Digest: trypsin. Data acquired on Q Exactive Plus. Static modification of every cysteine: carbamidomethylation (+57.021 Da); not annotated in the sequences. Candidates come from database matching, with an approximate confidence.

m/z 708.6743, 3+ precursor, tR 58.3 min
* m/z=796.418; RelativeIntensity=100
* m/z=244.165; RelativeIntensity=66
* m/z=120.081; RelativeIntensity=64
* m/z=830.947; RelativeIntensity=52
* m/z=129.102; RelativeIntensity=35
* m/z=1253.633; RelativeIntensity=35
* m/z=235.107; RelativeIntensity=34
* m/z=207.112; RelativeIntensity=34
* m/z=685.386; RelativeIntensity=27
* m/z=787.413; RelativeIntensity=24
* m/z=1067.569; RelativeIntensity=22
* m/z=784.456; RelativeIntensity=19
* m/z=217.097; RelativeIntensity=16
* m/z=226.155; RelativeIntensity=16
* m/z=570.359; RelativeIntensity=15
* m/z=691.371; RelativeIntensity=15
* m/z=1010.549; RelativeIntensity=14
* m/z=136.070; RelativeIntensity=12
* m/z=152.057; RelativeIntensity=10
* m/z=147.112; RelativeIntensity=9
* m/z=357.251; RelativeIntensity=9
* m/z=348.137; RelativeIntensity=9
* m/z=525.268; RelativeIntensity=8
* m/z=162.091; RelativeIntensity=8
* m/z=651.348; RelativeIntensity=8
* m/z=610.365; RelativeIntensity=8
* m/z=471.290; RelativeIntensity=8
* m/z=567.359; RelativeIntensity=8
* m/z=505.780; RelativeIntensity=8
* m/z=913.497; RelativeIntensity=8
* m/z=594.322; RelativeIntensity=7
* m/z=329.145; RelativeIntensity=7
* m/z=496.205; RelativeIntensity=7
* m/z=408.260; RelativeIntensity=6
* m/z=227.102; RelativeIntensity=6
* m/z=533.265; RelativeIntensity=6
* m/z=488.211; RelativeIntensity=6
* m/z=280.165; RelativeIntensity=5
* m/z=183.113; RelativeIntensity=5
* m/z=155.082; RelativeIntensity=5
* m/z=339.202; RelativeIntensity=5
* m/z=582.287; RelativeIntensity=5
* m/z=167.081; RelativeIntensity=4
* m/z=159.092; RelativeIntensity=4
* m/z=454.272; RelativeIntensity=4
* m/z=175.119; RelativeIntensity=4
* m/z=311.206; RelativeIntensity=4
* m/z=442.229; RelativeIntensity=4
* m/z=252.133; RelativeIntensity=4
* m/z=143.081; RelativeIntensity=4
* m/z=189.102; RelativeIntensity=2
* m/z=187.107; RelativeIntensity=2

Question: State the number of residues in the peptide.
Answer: The peptide is 19 residues long.

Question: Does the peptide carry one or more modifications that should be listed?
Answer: Yes, list phosphorylation on S5.

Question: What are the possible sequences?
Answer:
  FSMPS[Phospho]LKGEGPEVDVNLPK, 98%

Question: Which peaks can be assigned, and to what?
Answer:
120.08	F immonium
129.10	y1-H2O
147.11	y1
155.08	int(GP)
207.11	a2
217.10	b2-H2O
226.16	y2-H2O
227.10	int(PE)
235.11	b2
244.17	y2
329.15	int(DVN)
348.14	b3-H2O
357.25	y3
442.23	int(DVNL)
471.29	y4
505.78	y9^2
570.36	y5
685.39	y6
691.37	y13^2
784.46	y7
830.95	y16-H3PO4^2
913.50	y8
1010.55	y9
1067.57	y10
1253.63	y12

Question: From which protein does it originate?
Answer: Neuroblast differentiation-associated protein AHNAK (AHNAK, Q09666), residues 1134 to 1152.

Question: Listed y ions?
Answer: y1, y2, y3, y4, y5, y6, y7, y8, y9, y10, y12 and y13.

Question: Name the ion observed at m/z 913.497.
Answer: The m/z 913.497 peak is y8, meaning the last 8 residues (EVDVNLPK), charge 1+.